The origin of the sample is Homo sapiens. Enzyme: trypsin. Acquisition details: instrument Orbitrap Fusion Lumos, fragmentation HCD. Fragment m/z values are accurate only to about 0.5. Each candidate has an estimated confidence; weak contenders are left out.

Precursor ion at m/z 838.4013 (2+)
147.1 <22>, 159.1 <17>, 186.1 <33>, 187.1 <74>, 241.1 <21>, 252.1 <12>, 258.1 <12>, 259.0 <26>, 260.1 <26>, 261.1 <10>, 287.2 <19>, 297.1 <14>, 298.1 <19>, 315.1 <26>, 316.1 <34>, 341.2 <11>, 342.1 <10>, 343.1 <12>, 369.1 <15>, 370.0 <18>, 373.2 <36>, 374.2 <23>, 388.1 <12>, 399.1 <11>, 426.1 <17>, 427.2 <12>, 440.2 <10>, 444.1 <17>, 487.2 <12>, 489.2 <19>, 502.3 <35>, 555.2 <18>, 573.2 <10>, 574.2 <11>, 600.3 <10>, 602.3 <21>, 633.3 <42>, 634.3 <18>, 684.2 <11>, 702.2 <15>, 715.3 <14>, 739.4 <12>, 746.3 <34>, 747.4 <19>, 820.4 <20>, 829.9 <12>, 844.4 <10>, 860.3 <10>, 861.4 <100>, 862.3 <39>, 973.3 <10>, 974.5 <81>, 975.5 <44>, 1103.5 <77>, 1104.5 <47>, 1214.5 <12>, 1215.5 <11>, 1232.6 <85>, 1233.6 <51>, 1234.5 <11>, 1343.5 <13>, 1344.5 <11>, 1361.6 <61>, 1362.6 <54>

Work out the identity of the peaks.
- y_1, 147.1
- y_2, 260.1
- y_3, 373.2
- y_4, 502.3
- y_5, 633.3
- y_6, 746.3
- y_7, 861.4
- y_8, 974.5
- y_9, 1103.5
- y_10, 1232.6
- y_11, 1361.6
- b_3, 186.1
- b_4, 315.1
- b_5, 444.1
- b_6, 573.2
- b_7, 702.2
- b_4-H2O, 297.1
- b_4-NH3, 298.1
- b_5-H2O, 426.1
- b_6-H2O, 555.2
- b_7-H2O, 684.2
- a_4, 287.2
- y_5 iso1, 634.3
- y_6 iso1, 747.4
- y_7 iso1, 862.3
- y_8 iso1, 975.5
- y_9 iso1, 1104.5
- y_10 iso1, 1233.6
- y_11 iso1, 1362.6

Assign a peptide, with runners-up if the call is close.
GAGEEEEIDIMELLK
Estimated confidence: 0.90